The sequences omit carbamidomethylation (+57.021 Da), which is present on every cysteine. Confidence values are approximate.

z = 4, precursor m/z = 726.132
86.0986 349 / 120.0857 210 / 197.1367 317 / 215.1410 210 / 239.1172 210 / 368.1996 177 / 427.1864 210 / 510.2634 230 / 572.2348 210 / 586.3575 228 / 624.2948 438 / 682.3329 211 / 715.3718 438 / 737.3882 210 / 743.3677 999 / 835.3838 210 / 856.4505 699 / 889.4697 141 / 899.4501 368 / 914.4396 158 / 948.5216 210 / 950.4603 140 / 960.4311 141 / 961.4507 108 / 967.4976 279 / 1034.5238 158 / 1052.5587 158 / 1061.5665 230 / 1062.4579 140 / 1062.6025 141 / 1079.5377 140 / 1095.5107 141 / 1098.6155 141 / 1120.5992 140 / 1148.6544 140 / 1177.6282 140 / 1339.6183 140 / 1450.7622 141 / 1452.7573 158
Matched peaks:
immonium L/I	86.0986
b2	215.1410
y4	510.2634
y5	624.2948
a6	715.3718
y6	737.3882
b6	743.3677
b7	856.4505
y8-NH3	950.4603
y8	967.4976
b9	1052.5587
y12	1450.7622
Call: TLNREEIPVNDGIELLQMVLNFDTK
P(correct): 90%
Modified residues: none; Molecular formula: C127H209N33O42S; Share of listed intensity explained: 47%; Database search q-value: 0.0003; Source protein: Exportin-5 (XPO5, Q9HAV4); Location: 520-544; Taxon: Homo sapiens

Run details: The sample material stems from Homo sapiens. The sample: material: induced pluripotent stem cells; strain: 32R1-P32. Digestion of the proteins employed trypsin. Instrument of acquisition: TripleTOF 5600.